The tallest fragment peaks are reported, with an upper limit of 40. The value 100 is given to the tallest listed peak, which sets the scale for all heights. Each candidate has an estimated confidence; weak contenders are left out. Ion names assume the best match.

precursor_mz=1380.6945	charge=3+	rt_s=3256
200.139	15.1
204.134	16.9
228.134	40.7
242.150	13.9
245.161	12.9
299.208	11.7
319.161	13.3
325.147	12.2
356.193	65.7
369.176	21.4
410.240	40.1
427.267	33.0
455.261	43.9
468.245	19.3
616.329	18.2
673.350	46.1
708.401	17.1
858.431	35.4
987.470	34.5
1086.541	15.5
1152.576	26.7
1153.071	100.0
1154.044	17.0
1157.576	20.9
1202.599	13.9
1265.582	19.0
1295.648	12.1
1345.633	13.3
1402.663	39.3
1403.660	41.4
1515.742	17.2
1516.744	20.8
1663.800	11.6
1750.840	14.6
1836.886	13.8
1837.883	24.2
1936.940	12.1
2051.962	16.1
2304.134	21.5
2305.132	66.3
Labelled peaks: no assignments
Shortlist:
#1 MGEDMHTIGFGIYEVPEELTGQTNIHLSKKFFLTTR, probability 35%
#2 none of these, probability 65%
Precursor neutral mass: 4139.062 Da

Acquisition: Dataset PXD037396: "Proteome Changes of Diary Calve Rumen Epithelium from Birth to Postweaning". Taxon: Bos taurus. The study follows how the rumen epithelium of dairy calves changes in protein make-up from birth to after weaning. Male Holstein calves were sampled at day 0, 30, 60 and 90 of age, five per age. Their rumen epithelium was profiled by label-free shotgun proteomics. Experimental condition: strain: Holstein; material: rumen epithelium. Enzyme used for proteolysis: trypsin. MS2 spectra: HCD, acquired on Q Exactive HF.